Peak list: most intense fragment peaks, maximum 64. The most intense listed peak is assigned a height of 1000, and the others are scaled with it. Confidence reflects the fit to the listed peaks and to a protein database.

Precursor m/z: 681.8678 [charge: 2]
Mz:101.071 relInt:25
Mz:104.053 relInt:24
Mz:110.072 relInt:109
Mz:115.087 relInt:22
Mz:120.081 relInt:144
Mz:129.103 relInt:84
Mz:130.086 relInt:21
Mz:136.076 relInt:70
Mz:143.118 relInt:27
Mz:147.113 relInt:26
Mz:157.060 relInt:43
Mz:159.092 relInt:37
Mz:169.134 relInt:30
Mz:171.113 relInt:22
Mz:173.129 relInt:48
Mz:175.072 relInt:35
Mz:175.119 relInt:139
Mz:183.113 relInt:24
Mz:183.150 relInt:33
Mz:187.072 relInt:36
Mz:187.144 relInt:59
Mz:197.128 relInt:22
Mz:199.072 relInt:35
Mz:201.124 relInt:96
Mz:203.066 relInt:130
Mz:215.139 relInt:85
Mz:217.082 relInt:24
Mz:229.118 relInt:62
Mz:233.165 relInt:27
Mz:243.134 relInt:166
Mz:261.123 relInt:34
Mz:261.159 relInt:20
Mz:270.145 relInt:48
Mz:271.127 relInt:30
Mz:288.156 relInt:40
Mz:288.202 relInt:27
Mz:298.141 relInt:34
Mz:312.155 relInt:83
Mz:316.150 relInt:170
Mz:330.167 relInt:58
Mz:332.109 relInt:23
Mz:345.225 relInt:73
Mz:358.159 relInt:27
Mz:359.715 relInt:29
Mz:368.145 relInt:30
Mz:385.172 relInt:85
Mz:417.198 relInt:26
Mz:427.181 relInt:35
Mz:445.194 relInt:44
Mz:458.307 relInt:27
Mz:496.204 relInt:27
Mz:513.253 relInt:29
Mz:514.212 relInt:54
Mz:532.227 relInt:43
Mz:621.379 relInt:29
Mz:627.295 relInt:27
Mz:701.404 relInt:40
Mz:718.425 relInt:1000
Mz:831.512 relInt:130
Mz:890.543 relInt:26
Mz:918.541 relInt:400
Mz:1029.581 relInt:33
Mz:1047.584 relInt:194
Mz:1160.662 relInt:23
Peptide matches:
* SDLESLPYLGLR, 0.99
Monoisotopic mass: 1361.7191 Da
Bonds covered: 10 of 11
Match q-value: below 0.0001
From protein: Uncharacterized protein (MXAN_0584, Q1DES1)
Position in protein: 517-528
Taxon: Myxococcus xanthus
Neutral mass: 1361.721 Da
Fragment annotation: 136.076 (Y immonium) | 143.118 (LG-CO internal) | 171.113 (LG internal) | 173.129 (SL-CO internal) | 175.072 (a2) | 175.119 (y1) | 183.113 (SL-H2O internal) | 199.072 (ES-H2O internal) | 201.124 (SL internal) | 203.066 (b2) | 215.139 (LE-CO internal) | 217.082 (ES internal) | 229.118 (DL internal) | 243.134 (LE internal) | 261.123 (PY internal) | 288.156 (a3) | 288.202 (y2) | 298.141 (b3-H2O) | 312.155 (LES-H2O internal) | 316.150 (b3) | 330.167 (LES internal) | 345.225 (y3) | 358.159 (DLE internal) | 359.715 (y6^2) | 417.198 (a4) | 427.181 (b4-H2O) | 445.194 (b4) | 458.307 (y4) | 514.212 (b5-H2O) | 532.227 (b5) | 621.379 (y5) | 627.295 (b6-H2O) | 701.404 (y6-NH3) | 718.425 (y6) | 831.512 (y7) | 918.541 (y8) | 1029.581 (y9-H2O) | 1047.584 (y9) | 1160.662 (y10)

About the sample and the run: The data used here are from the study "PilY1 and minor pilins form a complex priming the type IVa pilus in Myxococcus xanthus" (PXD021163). The specimen is from Myxococcus xanthus DK 1622. Sample conditions: strain: DK1622 derivative. The sample was digested using trypsin. MS used: Q Exactive.